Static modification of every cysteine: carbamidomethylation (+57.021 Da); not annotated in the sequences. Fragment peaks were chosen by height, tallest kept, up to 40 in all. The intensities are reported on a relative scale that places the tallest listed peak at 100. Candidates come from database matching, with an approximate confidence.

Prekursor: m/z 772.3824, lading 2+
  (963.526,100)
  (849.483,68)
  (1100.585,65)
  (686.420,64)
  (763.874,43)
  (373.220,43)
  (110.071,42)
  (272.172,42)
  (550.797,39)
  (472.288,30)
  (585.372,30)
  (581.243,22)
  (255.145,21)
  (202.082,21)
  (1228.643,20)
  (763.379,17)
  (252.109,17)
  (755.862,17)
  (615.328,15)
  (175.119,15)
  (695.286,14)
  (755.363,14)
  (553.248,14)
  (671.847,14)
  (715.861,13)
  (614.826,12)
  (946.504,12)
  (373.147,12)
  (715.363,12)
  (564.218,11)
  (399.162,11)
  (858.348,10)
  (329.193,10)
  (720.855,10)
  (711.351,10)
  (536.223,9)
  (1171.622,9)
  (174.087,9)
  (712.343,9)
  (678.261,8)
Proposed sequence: not identified

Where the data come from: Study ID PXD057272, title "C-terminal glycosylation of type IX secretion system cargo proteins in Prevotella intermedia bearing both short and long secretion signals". The biological source of the sample is Prevotella intermedia ATCC 25611 = DSM 20706. Sample details: strain: ATCC 25611; medium: brain-heart infusion and tryptic soy broth with hemin, vitamin K and cysteine; time: 24 h growth. Proteins were cut into peptides with trypsin. Acquired on Orbitrap Fusion Lumos.